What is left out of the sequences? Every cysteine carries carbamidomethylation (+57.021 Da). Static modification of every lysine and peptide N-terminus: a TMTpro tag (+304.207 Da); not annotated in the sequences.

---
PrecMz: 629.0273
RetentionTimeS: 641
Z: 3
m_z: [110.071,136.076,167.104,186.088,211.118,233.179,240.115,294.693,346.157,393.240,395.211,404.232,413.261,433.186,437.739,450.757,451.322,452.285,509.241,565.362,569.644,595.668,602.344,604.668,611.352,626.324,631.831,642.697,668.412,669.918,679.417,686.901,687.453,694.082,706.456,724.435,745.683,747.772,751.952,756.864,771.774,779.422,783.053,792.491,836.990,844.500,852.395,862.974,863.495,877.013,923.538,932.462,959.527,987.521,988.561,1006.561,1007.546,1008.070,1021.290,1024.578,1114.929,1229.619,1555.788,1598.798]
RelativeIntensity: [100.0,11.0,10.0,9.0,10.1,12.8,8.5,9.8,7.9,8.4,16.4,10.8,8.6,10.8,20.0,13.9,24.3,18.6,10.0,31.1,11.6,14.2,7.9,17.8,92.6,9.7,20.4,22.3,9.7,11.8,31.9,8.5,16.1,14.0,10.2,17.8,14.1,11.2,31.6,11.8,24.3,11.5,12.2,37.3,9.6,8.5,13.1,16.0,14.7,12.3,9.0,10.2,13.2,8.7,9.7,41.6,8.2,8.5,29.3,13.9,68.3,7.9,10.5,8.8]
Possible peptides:
1) FINLMTHICK, probability 99%
Modified residues: only the fixed ones
Chemical formula: C73[13C]14H143N17[15N]4O20S2
Calculated mass: 1884.0611 Da
Precursor mass error: -0.5 ppm
Bond coverage: 9 of 9
From protein: V-type proton ATPase subunit H (ATP6V1H, Q9UI12)
Location: 77-86
Protein's organism: Homo sapiens
Precursor neutral mass: 1884.060 Da
Termini: one end was not made by the enzyme
Order not shown by the fragments: none
Fragment assignments:
451.322: y1
611.352: y2
724.435: y3
452.285: b1
565.362: b2
679.417: b3
792.491: b4
923.538: b5
1024.578: b6
1006.561: b6-H2O
1007.546: b6-NH3
110.071: immonium H

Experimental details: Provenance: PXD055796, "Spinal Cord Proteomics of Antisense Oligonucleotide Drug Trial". Organism: Homo sapiens. Sample conditions: run type: fraction series; material: spinal cord tissue; extract: high-pH reversed-phase peptide fraction; fraction: 54. Peptides were produced with trypsin as the protease. Run on Orbitrap Astral, fragmented with HCD.